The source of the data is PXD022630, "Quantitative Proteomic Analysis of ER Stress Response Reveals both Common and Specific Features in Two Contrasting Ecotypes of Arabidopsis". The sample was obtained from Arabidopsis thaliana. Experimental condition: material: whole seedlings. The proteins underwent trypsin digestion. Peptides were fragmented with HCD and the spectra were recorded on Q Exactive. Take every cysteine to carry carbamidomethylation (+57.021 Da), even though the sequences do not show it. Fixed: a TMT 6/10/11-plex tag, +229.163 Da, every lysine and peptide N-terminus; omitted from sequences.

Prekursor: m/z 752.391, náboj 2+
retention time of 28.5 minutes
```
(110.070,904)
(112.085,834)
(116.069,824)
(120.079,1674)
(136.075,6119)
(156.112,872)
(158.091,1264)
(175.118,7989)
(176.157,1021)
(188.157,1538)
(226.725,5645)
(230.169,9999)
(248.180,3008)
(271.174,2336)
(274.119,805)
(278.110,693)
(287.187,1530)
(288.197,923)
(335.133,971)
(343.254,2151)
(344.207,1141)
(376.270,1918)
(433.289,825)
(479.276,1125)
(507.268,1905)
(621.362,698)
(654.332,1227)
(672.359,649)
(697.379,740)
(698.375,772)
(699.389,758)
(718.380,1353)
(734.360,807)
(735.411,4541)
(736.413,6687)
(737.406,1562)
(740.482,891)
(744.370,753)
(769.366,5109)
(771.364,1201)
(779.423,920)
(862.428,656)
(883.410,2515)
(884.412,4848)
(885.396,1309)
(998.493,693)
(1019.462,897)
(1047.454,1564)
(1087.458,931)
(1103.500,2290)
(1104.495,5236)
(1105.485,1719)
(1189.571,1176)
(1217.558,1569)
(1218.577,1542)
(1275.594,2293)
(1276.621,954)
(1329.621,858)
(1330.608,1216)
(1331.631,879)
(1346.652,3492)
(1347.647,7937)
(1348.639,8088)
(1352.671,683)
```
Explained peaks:
- y1 +R, 175.12
- y2 +I, 288.20
- y5 +YGI, 621.36
- y6 +N, 735.41
- y10, 1217.56
- b1 +G, 287.19
- b2 +G, 344.21
- b3 +Y, 507.27
- b4 +F, 654.33
- b5 +D, 769.37
- b6 +N, 883.41
- b8 +YG, 1103.50
- b10 +II, 1329.62
- y1-17, 158.09
- y2-17, 271.17
- y6-17, 718.38
- a3, 479.28
- internal NYG, 335.13
- immonium R-17, 112.09
- immonium F, 120.08
- immonium Y, 136.08
- cleaved tag, 230.17
- y10 isotope, 1218.58
- b10 isotope, 1330.61
- b10 2nd isotope, 1331.63
Putative peptide: GGYFDNYGIIR 0.99
Formula: C67[13C]4H103N16[15N]O19
Theoretical neutral mass: 1502.7721 Da
Intensity explained: 44%
Residues whose order the peaks leave open: Y7-G8